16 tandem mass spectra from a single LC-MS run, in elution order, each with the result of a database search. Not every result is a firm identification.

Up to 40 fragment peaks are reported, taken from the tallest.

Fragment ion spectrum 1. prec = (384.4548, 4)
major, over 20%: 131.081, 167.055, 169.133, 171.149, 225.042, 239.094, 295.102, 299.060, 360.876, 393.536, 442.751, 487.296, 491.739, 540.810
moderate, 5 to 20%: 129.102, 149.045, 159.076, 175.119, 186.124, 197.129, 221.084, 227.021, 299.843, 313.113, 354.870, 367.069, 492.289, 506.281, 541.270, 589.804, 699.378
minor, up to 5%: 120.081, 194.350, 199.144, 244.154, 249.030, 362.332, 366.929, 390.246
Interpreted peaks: 175.12 [y1], 390.25 [y3], 487.30 [y4], 244.15 [y4++], 491.74 [y8++], 541.27 [y9++], 589.80 [y10++], 393.54 [y10+++], 199.14 [b2], 699.38 [y6-H3PO4], 442.75 [y8-H3PO4++], 492.29 [y9-H3PO4++], 540.81 [y10-H3PO4++], 171.15 [a2]
Rank 1: VVSAPVGKET(ph)PSKR, 0.99
Precursor error: -1.0 ppm
Bonds covered: 7 of 13

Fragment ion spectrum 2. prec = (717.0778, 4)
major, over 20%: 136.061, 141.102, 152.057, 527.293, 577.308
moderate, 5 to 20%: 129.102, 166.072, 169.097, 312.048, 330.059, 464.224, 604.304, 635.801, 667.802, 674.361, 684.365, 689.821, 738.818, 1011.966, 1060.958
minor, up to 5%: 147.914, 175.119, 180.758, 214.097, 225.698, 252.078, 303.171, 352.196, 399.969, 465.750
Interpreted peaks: 175.12 [y1], 527.29 [y5], 738.82 [y16++], 1060.96 [y24++], 169.10 [b2], 689.82 [y16-H3PO4++], 1011.97 [y24-H3PO4++], 141.10 [a2], 352.20 [int(THL)], 464.22 [int(PQTH)], 577.31 [int(PQTHL)], 674.36 [int(PPQTHL)]
Rank 1: APPQTHLPSGASSGTGSASATHGGGS(ph)PPGTR, 0.40; alternatively APPQTHLPSGASSGTGS(ph)ASATHGGGSPPGTR, 0.05; alternatively APPQTHLPSGASSGTGSAS(ph)ATHGGGSPPGTR, 0.05
Same sequence; the site is what is uncertain.

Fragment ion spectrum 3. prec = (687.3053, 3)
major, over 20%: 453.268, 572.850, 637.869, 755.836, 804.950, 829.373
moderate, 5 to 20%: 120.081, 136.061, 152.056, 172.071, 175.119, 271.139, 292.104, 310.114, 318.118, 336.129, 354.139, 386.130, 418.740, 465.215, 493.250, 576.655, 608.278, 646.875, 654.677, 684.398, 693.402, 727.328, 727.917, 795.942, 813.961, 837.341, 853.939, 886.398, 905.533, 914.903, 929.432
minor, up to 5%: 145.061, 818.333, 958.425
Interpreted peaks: 175.12 [y1], 958.43 [y8], 145.06 [b2], 829.37 [b7]
Rank 1: GST(ph)HRIPWSLAS(ph)HGHTR, 0.35; alternatively GS(ph)THRIPWSLAS(ph)HGHTR, 0.15; alternatively GSTHRIPWS(ph)LAS(ph)HGHTR, 0.15; alternatively GST(ph)HRIPWSLASHGHT(ph)R, 0.10
Same sequence; the site is what is uncertain.

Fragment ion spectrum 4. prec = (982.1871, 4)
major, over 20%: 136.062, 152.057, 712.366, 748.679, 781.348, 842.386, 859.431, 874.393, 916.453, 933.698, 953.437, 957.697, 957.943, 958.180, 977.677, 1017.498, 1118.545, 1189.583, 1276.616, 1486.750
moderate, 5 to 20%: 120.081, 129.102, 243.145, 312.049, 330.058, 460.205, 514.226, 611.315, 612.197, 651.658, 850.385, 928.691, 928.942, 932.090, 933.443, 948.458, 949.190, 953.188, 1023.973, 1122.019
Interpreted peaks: 611.32 [y5], 712.37 [y6], 859.43 [y7], 916.45 [y8], 1017.50 [y9], 1118.55 [y10], 1189.58 [y11], 1276.62 [y12], 1486.75 [y14], 243.15 [b2], 612.20 [b5], 514.23 [b5-H3PO4], 850.39 [b18-H3PO4++], 1023.97 [b21-H3PO4++], 957.70 [precursor-H3PO4++++], 977.68 [precursor-H2O++++], 460.21 [int(GHHQ)], 120.08 [F immonium], 957.94 [precursor-H3PO4++++ isotope]
Rank 1: KNS(ph)SDQSASGPAAGGHHQPLHQS(ph)PLSATTGFTTSTFR, 0.40; alternatively KNSS(ph)DQSASGPAAGGHHQPLHQS(ph)PLSATTGFTTSTFR, 0.25; alternatively KNSSDQSAS(ph)GPAAGGHHQPLHQS(ph)PLSATTGFTTSTFR, 0.15; alternatively KNSSDQS(ph)ASGPAAGGHHQPLHQS(ph)PLSATTGFTTSTFR, 0.10
Same sequence; the site is what is uncertain.

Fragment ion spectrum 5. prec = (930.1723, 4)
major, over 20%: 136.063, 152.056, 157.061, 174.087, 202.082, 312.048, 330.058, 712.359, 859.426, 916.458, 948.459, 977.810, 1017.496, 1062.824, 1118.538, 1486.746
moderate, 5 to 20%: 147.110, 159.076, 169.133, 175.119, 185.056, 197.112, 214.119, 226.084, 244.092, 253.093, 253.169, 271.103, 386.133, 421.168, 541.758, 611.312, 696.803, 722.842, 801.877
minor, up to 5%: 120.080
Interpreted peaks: 175.12 [y1], 611.31 [y5], 712.36 [y6], 859.43 [y7], 1017.50 [y9], 1118.54 [y10], 1486.75 [y14], 1062.82 [y31+++], 202.08 [b2], 185.06 [b2-NH3], 271.10 [b3-H2O], 386.13 [b4-H2O], 174.09 [a2], 159.08 [int(SA)], 244.09 [int(DQ)], 120.08 [F immonium]
Rank 1: NSSDQSASGPAAGGHHQPLHQS(ph)PLSATTGFTTSTFR, 0.55; alternatively NSSDQSAS(ph)GPAAGGHHQPLHQSPLSATTGFTTSTFR, 0.10; alternatively NSS(ph)DQSASGPAAGGHHQPLHQSPLSATTGFTTSTFR, 0.10; alternatively NSSDQS(ph)ASGPAAGGHHQPLHQSPLSATTGFTTSTFR, 0.10
Same sequence; the site is what is uncertain.

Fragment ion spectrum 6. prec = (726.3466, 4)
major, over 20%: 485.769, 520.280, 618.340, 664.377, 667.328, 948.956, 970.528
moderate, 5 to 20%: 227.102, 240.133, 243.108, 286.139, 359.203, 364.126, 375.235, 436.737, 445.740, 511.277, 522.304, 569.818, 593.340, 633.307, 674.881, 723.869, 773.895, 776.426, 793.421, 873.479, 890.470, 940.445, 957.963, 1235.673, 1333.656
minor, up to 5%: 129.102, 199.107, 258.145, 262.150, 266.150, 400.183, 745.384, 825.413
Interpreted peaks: 262.15 [y2], 375.24 [y3], 522.30 [y4], 593.34 [y5], 664.38 [y6], 793.42 [y7], 890.47 [y8], 445.74 [y8++], 258.15 [b2], 745.38 [b13++], 773.90 [b14++], 436.74 [y8-H2O++], 240.13 [b2-H2O], 957.96 [b18-H3PO4++]
Rank 1: KEKPELSEPSHLNGPSS(ph)DPEAAFLSR, 0.45; alternatively KEKPELSEPSHLNGPS(ph)SDPEAAFLSR, 0.40
Same sequence; the site is what is uncertain.

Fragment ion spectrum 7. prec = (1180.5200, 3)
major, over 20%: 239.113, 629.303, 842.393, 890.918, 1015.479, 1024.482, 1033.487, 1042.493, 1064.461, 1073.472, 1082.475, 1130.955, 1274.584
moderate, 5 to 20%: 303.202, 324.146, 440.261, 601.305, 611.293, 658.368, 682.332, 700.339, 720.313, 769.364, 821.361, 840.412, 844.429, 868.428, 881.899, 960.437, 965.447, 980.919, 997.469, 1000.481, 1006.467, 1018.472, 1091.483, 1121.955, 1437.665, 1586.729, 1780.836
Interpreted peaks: 720.31 [y6], 821.36 [y7], 1274.58 [y11], 1586.73 [y14], 842.39 [y15++], 1780.84 [y16], 890.92 [y16++], 840.41 [b9-H3PO4]
Rank 1: APVS(ph)STESVIQSNT(ph)PTPPPSQPLNETAEEESR, 0.15; alternatively APVSS(ph)TESVIQSNT(ph)PTPPPSQPLNETAEEESR, 0.15; alternatively APVSSTES(ph)VIQSNT(ph)PTPPPSQPLNETAEEESR, 0.10; alternatively APVSST(ph)ESVIQSNT(ph)PTPPPSQPLNETAEEESR, 0.05
Same sequence; the site is what is uncertain.

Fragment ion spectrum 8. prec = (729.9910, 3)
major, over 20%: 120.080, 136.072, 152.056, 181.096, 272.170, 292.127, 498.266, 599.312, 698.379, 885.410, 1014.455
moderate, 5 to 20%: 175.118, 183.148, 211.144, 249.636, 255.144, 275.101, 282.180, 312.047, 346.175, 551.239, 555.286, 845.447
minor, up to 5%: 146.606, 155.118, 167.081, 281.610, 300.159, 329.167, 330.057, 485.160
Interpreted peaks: 175.12 [y1], 272.17 [y2], 498.27 [y4], 249.64 [y4++], 599.31 [y5], 300.16 [y5++], 698.38 [y6], 845.45 [y7], 292.13 [b2], 255.14 [y2-NH3], 275.10 [b2-NH3], 555.29 [b5-H2O], 183.15 [int(PL-CO)], 211.14 [int(PL)], 282.18 [int(PLA)], 120.08 [F immonium]
Rank 1: YQPLASTAS(ph)DNDFVTPEPR, 0.45; alternatively YQPLAS(ph)TASDNDFVTPEPR, 0.25; alternatively YQPLAST(ph)ASDNDFVTPEPR, 0.20
Same sequence; the site is what is uncertain.

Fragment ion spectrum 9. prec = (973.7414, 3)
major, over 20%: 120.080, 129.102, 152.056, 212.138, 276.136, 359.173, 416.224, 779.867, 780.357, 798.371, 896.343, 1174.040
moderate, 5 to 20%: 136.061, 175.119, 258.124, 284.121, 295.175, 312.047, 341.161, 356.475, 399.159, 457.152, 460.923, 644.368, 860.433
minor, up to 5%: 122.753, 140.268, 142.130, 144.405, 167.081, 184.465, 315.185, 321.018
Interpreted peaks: 175.12 [y1], 416.22 [y4], 896.34 [y8], 276.14 [b2], 457.15 [b3], 798.37 [y8-H3PO4], 779.87 [y14-H3PO4++], 212.14 [b2-CH4SO], 258.12 [b2-H2O], 359.17 [b3-H3PO4], 284.12 [int(PAD)], 120.08 [F immonium]
Rank 1: M(ox)KT(ph)PADTGFAFPDWAYKPESS(ph)PGSR, 0.75; alternatively M(ox)KT(ph)PADTGFAFPDWAYKPES(ph)SPGSR, 0.10; alternatively M(ox)KTPADT(ph)GFAFPDWAYKPESS(ph)PGSR, 0.05
Same sequence; the site is what is uncertain.

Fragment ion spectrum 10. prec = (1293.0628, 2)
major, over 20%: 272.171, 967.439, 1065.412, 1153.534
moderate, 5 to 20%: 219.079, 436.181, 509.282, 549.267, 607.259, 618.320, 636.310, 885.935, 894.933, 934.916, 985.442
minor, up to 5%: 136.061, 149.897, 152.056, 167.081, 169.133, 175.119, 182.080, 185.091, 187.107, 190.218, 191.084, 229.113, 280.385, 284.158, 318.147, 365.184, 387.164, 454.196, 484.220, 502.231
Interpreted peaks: 175.12 [y1], 272.17 [y2], 607.26 [y5], 1065.41 [y9], 219.08 [b2], 318.15 [b3], 509.28 [y5-H3PO4], 967.44 [y9-H3PO4], 1153.53 [y11-H3PO4], 387.16 [b4-H3PO4], 484.22 [b5-H3PO4], 191.08 [a2], 167.08 [int(PS-H2O)], 185.09 [int(PS)], 187.11 [int(SV)], 284.16 [int(VPS)]
Rank 1: SMVS(ph)PVPSPTGTISVPNSC(cam)PAS(ph)PR, 0.60; alternatively SMVSPVPS(ph)PTGTISVPNSC(cam)PAS(ph)PR, 0.20
Same sequence; the site is what is uncertain.

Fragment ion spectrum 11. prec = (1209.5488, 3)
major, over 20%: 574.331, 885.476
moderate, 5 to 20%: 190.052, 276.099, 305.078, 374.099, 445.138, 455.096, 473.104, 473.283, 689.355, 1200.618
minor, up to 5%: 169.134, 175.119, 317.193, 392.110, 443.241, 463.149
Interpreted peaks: 175.12 [y1], 317.19 [y3], 473.28 [y5], 574.33 [y6], 689.36 [y7], 885.48 [y9], 443.24 [y9++], 1200.62 [y12], 190.05 [b1], 305.08 [b2], 392.11 [b3], 463.15 [b4], 374.10 [b3-H2O], 445.14 [b4-H2O]
Rank 1: (ac)-M(ox)DSAGQDINLNS(ph)PNKGLLSDSMTDVPVDTGVAAR, 0.50; alternatively (ac)-M(ox)DSAGQDINLNSPNKGLLS(ph)DSMTDVPVDTGVAAR, 0.15; alternatively (ac)-M(ox)DSAGQDINLNSPNKGLLSDS(ph)MTDVPVDTGVAAR, 0.10; alternatively (ac)-M(ox)DS(ph)AGQDINLNSPNKGLLSDSMTDVPVDTGVAAR, 0.10
Same sequence; the site is what is uncertain.

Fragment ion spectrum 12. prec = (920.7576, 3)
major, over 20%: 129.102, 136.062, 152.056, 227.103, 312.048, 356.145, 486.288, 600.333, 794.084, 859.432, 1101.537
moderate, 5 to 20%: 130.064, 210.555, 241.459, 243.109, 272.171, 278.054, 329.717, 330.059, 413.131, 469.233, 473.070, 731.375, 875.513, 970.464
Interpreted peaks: 486.29 [y4], 600.33 [y5], 731.38 [y6], 859.43 [y8], 1101.54 [y10], 129.10 [y1-H2O], 970.46 [y9-NH3], 356.15 [int(PEE)]
Rank 1: S(ph)PETQAPLWTPEEINQGAMNPLEK, 0.35; alternatively SPETQAPLWT(ph)PEEINQGAMNPLEK, 0.15; alternatively SPET(ph)QAPLWTPEEINQGAMNPLEK, 0.05
Same sequence; the site is what is uncertain.

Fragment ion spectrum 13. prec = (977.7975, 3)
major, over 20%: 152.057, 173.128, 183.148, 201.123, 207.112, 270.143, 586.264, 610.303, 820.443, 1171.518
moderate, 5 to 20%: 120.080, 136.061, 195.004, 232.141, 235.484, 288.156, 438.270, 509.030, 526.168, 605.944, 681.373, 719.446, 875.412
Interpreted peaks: 232.14 [y2], 610.30 [y6], 820.44 [y8], 1171.52 [y11], 586.26 [y11++], 201.12 [b2], 288.16 [b3], 270.14 [b3-H2O], 173.13 [a2], 438.27 [int(PILN)], 120.08 [F immonium]
Rank 1: SLSFPILNPALSQPS(ph)QPSS(ph)PLPGSHGR, 0.30; alternatively SLSFPILNPALS(ph)QPSQPSS(ph)PLPGSHGR, 0.20
Same sequence; the site is what is uncertain.

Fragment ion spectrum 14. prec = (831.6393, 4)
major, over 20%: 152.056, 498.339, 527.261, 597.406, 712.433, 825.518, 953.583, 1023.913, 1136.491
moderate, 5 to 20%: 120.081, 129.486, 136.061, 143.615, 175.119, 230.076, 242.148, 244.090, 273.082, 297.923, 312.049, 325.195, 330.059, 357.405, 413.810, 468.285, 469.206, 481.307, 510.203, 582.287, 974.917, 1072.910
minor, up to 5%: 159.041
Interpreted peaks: 175.12 [y1], 498.34 [y4], 597.41 [y5], 712.43 [y6], 825.52 [y7], 953.58 [y8], 510.20 [b4], 1072.91 [b19++], 481.31 [y4-NH3], 468.29 [y8-H2O++], 120.08 [b2-NH3++], 325.20 [b3-H3PO4], 1136.49 [b10-H3PO4], 1023.91 [b19-H3PO4++], 242.15 [int(LQ)]
Rank 1: RVS(ph)SS(ph)SELDLPSGDHC(cam)EAGLLQLDVPLLR, 0.20; alternatively RVS(ph)SSS(ph)ELDLPSGDHC(cam)EAGLLQLDVPLLR, 0.15; alternatively RVS(ph)S(ph)SSELDLPSGDHC(cam)EAGLLQLDVPLLR, 0.15; alternatively RVSS(ph)SS(ph)ELDLPSGDHC(cam)EAGLLQLDVPLLR, 0.10
Same sequence; the site is what is uncertain.

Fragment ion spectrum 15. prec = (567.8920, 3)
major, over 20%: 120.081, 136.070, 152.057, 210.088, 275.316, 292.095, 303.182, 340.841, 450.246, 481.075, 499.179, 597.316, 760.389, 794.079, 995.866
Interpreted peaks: 303.18 [y2], 450.25 [y3], 597.32 [y4], 760.39 [y5], 499.18 [b5-H3PO4], 120.08 [F immonium]
Rank 1: S(ph)QDDAMVDYFFQR, 0.90
Precursor error: -0.0 ppm
Bonds covered: 4 of 12

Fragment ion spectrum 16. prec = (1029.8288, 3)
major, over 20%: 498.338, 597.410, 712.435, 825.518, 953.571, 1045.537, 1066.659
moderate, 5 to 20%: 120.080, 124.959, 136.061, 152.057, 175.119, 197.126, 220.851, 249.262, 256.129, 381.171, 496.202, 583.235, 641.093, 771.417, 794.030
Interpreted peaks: 175.12 [y1], 498.34 [y4], 597.41 [y5], 712.44 [y6], 825.52 [y7], 953.57 [y8], 1066.66 [y9], 1045.54 [y19++], 256.13 [b3-H2O], 197.13 [int(VP)]
Rank 1: VSSSS(ph)ELDLPSGDHC(cam)EAGLLQLDVPLLR, 0.25; alternatively VSS(ph)SSELDLPSGDHC(cam)EAGLLQLDVPLLR, 0.20; alternatively VS(ph)SSSELDLPSGDHC(cam)EAGLLQLDVPLLR, 0.20; alternatively VSSS(ph)SELDLPSGDHC(cam)EAGLLQLDVPLLR, 0.20
Same sequence; the site is what is uncertain.

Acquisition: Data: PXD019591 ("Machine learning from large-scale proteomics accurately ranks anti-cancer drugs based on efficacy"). Organism of origin: Homo sapiens. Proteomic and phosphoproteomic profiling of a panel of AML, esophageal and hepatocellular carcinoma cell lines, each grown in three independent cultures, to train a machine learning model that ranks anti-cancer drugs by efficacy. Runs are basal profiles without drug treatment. The sample: material: cancer cell line. Cleavage enzyme: trypsin. MS instrument: Q Exactive Plus.